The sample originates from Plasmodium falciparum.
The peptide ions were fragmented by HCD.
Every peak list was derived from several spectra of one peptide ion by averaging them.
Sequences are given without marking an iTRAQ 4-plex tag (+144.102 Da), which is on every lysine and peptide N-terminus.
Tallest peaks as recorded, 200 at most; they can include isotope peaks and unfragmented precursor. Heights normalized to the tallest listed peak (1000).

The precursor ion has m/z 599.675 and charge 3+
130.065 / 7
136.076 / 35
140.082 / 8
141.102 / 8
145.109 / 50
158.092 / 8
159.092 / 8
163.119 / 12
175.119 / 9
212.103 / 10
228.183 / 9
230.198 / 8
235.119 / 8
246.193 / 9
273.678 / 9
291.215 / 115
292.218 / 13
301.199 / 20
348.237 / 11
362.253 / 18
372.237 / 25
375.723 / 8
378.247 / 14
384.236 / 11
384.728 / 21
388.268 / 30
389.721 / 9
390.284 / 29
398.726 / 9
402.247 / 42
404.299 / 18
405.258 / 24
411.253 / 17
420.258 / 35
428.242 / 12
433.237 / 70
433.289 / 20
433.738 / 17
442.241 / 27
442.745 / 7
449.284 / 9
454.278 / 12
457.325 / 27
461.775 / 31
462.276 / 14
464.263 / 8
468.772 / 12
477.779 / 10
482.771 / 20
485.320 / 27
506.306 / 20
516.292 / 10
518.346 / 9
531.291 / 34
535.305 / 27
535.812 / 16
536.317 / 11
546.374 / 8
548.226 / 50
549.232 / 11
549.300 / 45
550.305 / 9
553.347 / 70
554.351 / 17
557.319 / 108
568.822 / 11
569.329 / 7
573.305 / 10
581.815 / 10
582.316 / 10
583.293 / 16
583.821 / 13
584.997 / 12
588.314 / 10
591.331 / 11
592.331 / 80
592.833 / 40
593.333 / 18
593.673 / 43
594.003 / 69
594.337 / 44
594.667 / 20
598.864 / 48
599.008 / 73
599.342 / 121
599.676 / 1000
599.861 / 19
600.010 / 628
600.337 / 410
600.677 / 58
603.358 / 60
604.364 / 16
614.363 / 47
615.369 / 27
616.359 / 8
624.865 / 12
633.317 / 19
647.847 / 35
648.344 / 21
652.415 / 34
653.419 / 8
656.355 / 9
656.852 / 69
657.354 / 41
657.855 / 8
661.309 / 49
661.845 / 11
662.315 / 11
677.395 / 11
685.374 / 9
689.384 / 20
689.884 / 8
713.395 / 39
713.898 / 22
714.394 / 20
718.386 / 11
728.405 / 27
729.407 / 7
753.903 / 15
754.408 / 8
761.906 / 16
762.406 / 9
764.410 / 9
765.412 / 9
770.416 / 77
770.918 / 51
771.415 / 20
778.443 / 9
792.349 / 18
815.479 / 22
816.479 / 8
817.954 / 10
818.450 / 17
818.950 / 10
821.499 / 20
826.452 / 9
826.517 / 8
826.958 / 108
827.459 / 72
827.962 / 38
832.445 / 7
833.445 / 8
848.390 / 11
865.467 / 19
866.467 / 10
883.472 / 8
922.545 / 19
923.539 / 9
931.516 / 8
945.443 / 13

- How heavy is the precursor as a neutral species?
  1796.003 Da, i.e. (m/z − 1.00728) × 3.

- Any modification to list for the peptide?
  No modifications to list.

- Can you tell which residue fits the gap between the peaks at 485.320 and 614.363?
  The step is 129.043; glutamate (E) has residue mass 129.043 and matches it.

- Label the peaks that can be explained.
  - cleaved tag, 145.109
- a1, 230.198
- y1, 291.215
- y1 iso1, 292.218
- b2, 372.237
- y2-H2O, 402.247
- y4²⁺, 411.253
- y2, 420.258
- a3, 457.325
- y5²⁺, 461.775
- y5²⁺ iso1, 462.276
- b3, 485.320
- y3-H2O, 531.291
- y6²⁺, 535.305
- y6²⁺ iso1, 535.812
- y6²⁺ iso2, 536.317
- y3, 549.300
- y3 iso1, 550.305
- y7-NH3²⁺, 583.821
- y7²⁺, 592.331
- y7²⁺ iso1, 592.833
- y7²⁺ iso2, 593.333
- p-H2O³⁺, 593.673
- p-NH3³⁺, 594.003
- p-NH3³⁺ iso1, 594.337
- p-NH3³⁺ iso2, 594.667
- p³⁺, 599.676
- p³⁺ iso1, 600.010
- p³⁺ iso2, 600.337
- p³⁺ iso3, 600.677
- b4, 614.363
- b4 iso1, 615.369
- b8²⁺, 624.865
- y8-H2O²⁺, 647.847
- y8-H2O²⁺ iso1, 648.344
- y8²⁺, 656.852
- y8²⁺ iso1, 657.354
- y8²⁺ iso2, 657.855
- b9²⁺, 689.384
- b9²⁺ iso1, 689.884
- y9²⁺, 713.395
- y9²⁺ iso1, 713.898
- y9²⁺ iso2, 714.394
- b5, 728.405
- b5 iso1, 729.407
- b10²⁺, 753.903
- b10²⁺ iso1, 754.408
- y10-NH3²⁺, 761.906
- y10-NH3²⁺ iso1, 762.406
- y10²⁺, 770.416
- y10²⁺ iso1, 770.918
- y10²⁺ iso2, 771.415
- y4, 821.499
- y5, 922.545
- y5 iso1, 923.539

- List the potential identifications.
  INIENFTKEEK - high, 99%

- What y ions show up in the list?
  y1, y2, y3, y4, y5, y6, y7, y8, y9 and y10.

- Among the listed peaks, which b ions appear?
  b2, b3, b4, b5, b8, b9 and b10.

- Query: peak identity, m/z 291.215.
  At m/z 291.215: y1, corresponding to the last residue (K), charge 1+.